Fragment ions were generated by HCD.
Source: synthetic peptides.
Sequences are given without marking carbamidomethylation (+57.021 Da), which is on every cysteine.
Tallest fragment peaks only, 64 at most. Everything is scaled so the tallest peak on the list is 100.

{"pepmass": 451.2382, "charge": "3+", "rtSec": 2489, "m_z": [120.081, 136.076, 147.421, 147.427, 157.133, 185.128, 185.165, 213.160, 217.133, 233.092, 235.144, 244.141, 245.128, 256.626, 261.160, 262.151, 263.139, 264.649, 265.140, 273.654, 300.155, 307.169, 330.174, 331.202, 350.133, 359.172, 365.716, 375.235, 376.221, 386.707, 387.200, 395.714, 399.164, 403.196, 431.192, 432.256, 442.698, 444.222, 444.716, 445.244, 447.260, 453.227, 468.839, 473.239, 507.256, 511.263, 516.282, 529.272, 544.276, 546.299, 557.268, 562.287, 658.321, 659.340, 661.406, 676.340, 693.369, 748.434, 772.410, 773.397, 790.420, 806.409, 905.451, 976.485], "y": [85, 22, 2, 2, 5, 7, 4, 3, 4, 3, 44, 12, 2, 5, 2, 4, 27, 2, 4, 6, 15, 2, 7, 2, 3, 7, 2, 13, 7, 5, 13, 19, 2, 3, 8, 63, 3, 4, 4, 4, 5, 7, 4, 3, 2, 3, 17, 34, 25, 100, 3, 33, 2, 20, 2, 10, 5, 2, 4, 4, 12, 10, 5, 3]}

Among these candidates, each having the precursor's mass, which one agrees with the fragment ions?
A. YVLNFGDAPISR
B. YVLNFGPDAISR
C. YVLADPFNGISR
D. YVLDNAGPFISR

YVLADPFNGISR (C). The number of matched b and y ions is 5 for A, 5 for B, 17 for C and 6 for D.

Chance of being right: 0.99
Labelled peaks:
262.151  y2
375.235  y3
432.256  y4
546.299  y5
273.654  y5^2
693.369  y6
790.420  y7
395.714  y7^2
905.451  y8
453.227  y8^2
976.485  y9
263.139  b2
376.221  b3
447.260  b4
562.287  b5
659.340  b6
806.409  b7
244.141  y2-H2O
529.272  y5-NH3
264.649  y5-H2O^2
265.140  y5-NH3^2
676.340  y6-NH3
772.410  y7-H2O
773.397  y7-NH3
386.707  y7-H2O^2
387.200  y7-NH3^2
444.222  y8-H2O^2
444.716  y8-NH3^2
245.128  b2-H2O
544.276  b5-H2O
235.144  a2
157.133  int LA-CO
185.128  int LA
185.165  int VL-CO
213.160  int VL
300.155  int LAD
359.172  int PFN
431.192  int ADPF
120.081  Imm-F
136.076  Imm-Y